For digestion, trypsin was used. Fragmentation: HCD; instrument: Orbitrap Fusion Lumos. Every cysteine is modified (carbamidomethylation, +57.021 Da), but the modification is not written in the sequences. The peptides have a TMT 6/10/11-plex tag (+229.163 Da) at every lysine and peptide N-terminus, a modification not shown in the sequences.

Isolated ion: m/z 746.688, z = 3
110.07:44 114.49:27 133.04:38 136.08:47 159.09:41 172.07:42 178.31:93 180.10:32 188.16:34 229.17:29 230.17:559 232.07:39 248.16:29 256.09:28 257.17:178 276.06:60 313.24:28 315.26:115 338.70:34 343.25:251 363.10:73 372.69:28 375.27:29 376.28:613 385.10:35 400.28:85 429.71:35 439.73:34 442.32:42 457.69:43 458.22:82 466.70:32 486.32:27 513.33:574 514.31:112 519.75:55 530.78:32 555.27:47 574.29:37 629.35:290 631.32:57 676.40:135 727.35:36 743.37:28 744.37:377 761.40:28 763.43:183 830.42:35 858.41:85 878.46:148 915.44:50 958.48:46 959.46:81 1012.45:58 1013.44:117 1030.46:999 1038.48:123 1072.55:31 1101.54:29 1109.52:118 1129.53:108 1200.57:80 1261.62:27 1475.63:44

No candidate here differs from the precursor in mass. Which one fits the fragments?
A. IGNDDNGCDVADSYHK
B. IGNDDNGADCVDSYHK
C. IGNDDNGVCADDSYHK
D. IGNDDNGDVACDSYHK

The peptide is IGNDDNGDVACDSYHK (D).

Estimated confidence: firm, 99%
Assignments: immonium H = 110.07; immonium C(cam) = 133.04; immonium Y = 136.08; internal-GN = 172.07; cleaved tag = 230.17; internal-AC = 232.07; y2²⁺ = 257.17; internal-CD = 276.06; a1 = 315.26; y3²⁺ = 338.70; b1 = 343.25; internal-CDS = 363.10; y1 = 376.28; b2 = 400.28; y5²⁺ = 439.73; a3 = 486.32; y2 = 513.33; b3 = 514.31; y6²⁺ = 519.75; y7²⁺ = 555.27; b4 = 629.35; y3 = 676.40; b5-NH3 = 727.35; b5 = 744.37; y4 = 763.43; a6 = 830.42; b6 = 858.41; y5 = 878.46; b7 = 915.44; b8-H2O = 1012.45; b8-NH3 = 1013.44; b8 = 1030.46; y6 = 1038.48; a9 = 1101.54; y7 = 1109.52; b9 = 1129.53; b10 = 1200.57; b12 = 1475.63